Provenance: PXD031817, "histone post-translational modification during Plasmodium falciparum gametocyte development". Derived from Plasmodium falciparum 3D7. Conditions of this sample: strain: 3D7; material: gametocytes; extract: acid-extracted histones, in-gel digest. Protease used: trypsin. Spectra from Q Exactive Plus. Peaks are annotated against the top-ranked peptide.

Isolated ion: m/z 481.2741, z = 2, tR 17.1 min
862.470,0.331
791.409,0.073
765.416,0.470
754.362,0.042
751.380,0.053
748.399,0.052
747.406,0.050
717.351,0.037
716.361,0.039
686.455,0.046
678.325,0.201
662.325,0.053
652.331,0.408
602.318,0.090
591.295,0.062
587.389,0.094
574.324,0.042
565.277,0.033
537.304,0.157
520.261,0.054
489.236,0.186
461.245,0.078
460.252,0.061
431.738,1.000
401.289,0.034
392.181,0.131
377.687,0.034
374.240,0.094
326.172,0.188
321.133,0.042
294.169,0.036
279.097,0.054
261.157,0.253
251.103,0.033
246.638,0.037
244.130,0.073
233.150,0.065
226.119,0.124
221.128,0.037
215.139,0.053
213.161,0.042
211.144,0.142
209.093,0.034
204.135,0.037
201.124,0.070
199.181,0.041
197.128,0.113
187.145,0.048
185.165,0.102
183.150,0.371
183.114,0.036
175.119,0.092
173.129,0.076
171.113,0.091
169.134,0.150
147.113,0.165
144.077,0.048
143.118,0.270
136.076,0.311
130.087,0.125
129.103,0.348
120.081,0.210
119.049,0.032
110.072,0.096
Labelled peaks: {"y7++": 431.74, "y6": 765.42, "y5": 652.33, "internal PL-CO": 183.15, "y1-H2O": 129.10, "y7": 862.47, "immonium Y": 136.08, "y2": 261.16, "internal PLD": 326.17, "internal PLDY": 489.24, "y1": 147.11, "y4": 537.30, "a2": 169.13, "internal PL": 211.14, "internal LDY": 392.18, "y1-NH3": 130.09, "b2": 197.13, "y3": 374.24, "internal PLDYI": 602.32, "y2-NH3": 244.13, "internal DY": 279.10, "y6-H2O": 747.41, "internal PLDYIN": 716.36, "internal DY-CO": 251.10}
Sequence: VPLDYINK, 99%
Molecular formula: C45H72N10O13; Calculated mass: 960.5280 Da; Mass error: +5.8 ppm; Matched intensity: 66%; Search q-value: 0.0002; Protein's organism: Plasmodium falciparum; Residues whose order the peaks leave open: none
Likely co-fragmented peptide: RHPEYAVSVLLR (3+, m/z 480.61): y1 175.12, b2 294.17, y3 401.29, b4 520.26, y5 587.39, y6 686.46, b6 754.36